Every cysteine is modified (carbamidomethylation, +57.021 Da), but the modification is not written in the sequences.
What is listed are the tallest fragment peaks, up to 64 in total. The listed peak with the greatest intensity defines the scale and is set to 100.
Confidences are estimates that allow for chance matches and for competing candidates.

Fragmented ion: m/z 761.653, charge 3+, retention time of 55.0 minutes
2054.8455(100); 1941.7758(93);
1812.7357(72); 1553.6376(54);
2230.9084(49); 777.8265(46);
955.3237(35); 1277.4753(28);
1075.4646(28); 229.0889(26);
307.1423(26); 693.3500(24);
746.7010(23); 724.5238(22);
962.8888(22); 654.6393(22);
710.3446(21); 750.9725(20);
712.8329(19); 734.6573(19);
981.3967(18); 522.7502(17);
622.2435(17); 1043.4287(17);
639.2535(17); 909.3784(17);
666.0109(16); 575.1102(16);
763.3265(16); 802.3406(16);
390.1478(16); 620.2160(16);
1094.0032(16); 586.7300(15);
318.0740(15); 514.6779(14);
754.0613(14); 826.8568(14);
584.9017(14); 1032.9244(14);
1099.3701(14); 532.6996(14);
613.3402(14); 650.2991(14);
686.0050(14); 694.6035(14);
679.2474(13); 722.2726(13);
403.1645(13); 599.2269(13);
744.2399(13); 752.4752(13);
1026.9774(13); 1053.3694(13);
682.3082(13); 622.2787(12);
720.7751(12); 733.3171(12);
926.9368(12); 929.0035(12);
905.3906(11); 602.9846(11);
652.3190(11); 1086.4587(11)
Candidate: NNIECVLYSHVCDGEADCK (almost certain)
PTMs: only the fixed ones
Monoisotopic mass: 2281.9402 Da
Matched intensity: 37%
Neutral mass: 2281.937 Da
Stretches of unproven order: S9-G14, E15-D17, C18-K19
Peaks accounted for:
2054.8455(100) [y(17)]; 1941.7758(93) [y(16)];
1812.7357(72) [y(15)]; 1553.6376(54) [y(13)];
2230.9084(49) [n/a]; 777.8265(46) [n/a];
955.3237(35) [n/a]; 1277.4753(28) [y(11)];
1075.4646(28) [n/a]; 229.0889(26) [b(2)];
307.1423(26) [y(2)]; 693.3500(24) [n/a];
746.7010(23) [n/a]; 724.5238(22) [n/a];
962.8888(22) [y(16)-17^2]; 654.6393(22) [n/a];
710.3446(21) [n/a]; 750.9725(20) [n/a];
712.8329(19) [n/a]; 734.6573(19) [n/a];
981.3967(18) [n/a]; 522.7502(17) [n/a];
622.2435(17) [y(5)]; 1043.4287(17) [n/a];
639.2535(17) [y(11)^2]; 909.3784(17) [n/a];
666.0109(16) [n/a]; 575.1102(16) [n/a];
763.3265(16) [n/a]; 802.3406(16) [n/a];
390.1478(16) [n/a]; 620.2160(16) [n/a];
1094.0032(16) [n/a]; 586.7300(15) [y(10)-18^2];
318.0740(15) [n/a]; 514.6779(14) [n/a];
754.0613(14) [n/a]; 826.8568(14) [y(14)^2];
584.9017(14) [n/a]; 1032.9244(14) [n/a];
1099.3701(14) [n/a]; 532.6996(14) [n/a];
613.3402(14) [n/a]; 650.2991(14) [n/a];
686.0050(14) [n/a]; 694.6035(14) [n/a];
679.2474(13) [n/a]; 722.2726(13) [n/a];
403.1645(13) [internal IEC]; 599.2269(13) [n/a];
744.2399(13) [n/a]; 752.4752(13) [n/a];
1026.9774(13) [n/a]; 1053.3694(13) [n/a];
682.3082(13) [n/a]; 622.2787(12) [n/a];
720.7751(12) [y(12)^2]; 733.3171(12) [n/a];
926.9368(12) [n/a]; 929.0035(12) [n/a];
905.3906(11) [n/a]; 602.9846(11) [n/a];
652.3190(11) [n/a]; 1086.4587(11) [n/a]

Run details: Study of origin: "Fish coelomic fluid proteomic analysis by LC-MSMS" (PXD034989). The digest was prepared with trypsin. Acquisition instrument: timsTOF Pro.